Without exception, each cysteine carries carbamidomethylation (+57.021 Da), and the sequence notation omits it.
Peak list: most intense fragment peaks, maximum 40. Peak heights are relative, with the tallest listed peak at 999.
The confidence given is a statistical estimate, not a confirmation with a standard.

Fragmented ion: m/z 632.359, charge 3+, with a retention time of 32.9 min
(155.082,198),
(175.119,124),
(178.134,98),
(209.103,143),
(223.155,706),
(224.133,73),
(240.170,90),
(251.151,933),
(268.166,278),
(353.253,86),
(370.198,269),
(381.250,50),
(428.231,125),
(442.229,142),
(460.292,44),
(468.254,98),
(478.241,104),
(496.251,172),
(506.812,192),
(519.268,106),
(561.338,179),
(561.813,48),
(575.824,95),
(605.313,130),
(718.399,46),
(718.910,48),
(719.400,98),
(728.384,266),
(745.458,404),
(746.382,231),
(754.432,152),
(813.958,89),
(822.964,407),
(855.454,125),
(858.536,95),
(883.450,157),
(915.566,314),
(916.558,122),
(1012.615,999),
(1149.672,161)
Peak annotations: 175.119 (y_1+); 460.292 (y_4+); 561.338 (y_5+); 745.458 (y_7+); 858.536 (y_8+); 915.566 (y_9+); 1012.615 (y_10+); 506.812 (y_10++); 1149.672 (y_11+); 718.910 (y_14++); 754.432 (y_15++); 822.964 (y_16++); 251.151 (b_2+); 746.382 (b_7+); 883.450 (b_8+); 442.229 (b_8++); 519.268 (b_10++); 718.399 (b_14++); 813.958 (y_16-H2O++); 370.198 (b_3-H2O+); 728.384 (b_7-H2O+); 223.155 (a_2+); 855.454 (a_8+); 155.082 (internal-PG); 209.103 (internal-HA); 268.166 (internal-PGI); 381.250 (internal-PGII)
Peptide: HLHATSVHPGIIATALTR
Match confidence: confident, 99%
PTMs: none; Formula: C84H139N27O23; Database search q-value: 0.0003; Observed mass: 1894.055 Da; Order not shown by the fragments: H1-L2, T5-V7, I12-A13, A15-T17

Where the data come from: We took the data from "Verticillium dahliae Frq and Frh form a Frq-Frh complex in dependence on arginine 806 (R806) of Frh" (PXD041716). Organism: Verticillium dahliae JR2. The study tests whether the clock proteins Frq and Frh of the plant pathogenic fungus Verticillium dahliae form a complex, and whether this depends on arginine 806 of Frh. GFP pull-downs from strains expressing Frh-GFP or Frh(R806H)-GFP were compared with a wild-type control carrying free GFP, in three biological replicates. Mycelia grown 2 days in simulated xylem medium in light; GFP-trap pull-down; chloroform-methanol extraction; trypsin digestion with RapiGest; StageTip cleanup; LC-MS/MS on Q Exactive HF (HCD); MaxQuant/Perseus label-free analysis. Recorded for this sample: strain: JR2; material: mycelium; medium: simulated xylem medium (liquid); time: 2 days. Digest: trypsin. Instrument: Q Exactive HF; fragmentation: HCD.